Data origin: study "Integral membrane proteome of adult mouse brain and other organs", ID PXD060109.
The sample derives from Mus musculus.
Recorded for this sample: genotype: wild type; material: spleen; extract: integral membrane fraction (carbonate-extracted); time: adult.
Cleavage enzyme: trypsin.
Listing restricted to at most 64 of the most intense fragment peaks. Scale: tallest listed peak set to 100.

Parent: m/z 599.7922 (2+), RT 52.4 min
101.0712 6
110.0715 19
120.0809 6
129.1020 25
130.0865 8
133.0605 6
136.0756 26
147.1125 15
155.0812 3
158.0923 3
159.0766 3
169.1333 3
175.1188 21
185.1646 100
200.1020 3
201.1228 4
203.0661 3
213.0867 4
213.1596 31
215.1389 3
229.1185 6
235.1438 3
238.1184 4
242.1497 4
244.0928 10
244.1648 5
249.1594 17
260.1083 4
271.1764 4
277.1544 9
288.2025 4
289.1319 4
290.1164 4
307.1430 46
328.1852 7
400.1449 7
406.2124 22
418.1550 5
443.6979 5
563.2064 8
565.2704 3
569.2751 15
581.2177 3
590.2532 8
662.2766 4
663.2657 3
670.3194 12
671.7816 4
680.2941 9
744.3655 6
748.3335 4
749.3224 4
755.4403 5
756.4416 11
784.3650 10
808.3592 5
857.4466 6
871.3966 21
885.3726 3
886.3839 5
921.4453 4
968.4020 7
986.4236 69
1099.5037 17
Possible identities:
  VLDSNTYVC[Carbamidomethyl]K (confidence 0.99)
PTMs: carbamidomethylation on C9
Molecular formula: C51H83N13O18S
Calculated monoisotopic mass: 1197.5700 Da
Precursor mass error: -0.1 ppm
Matched intensity: 64%
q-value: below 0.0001
Protein's organism: Mus musculus
Labelled peaks: 185.16 -> a2 | 986.42 -> y8 | 307.14 -> y2 | 213.16 -> b2 | 136.08 -> Y immonium | 129.10 -> y1-H2O | 406.21 -> y3 | 871.40 -> y7 | 1099.50 -> y9 | 147.11 -> y1 | 569.28 -> y4 | 670.32 -> y5 | 784.37 -> y6 | 130.09 -> y1-NH3 | 328.19 -> b3 | 229.12 -> internal-LD | 418.16 -> internal-DSNT | 289.13 -> y2-H2O | 290.12 -> y2-NH3 | 201.12 -> internal-LD-CO | 260.11 -> internal-VC[Carbamidomethyl] | 203.07 -> internal-DS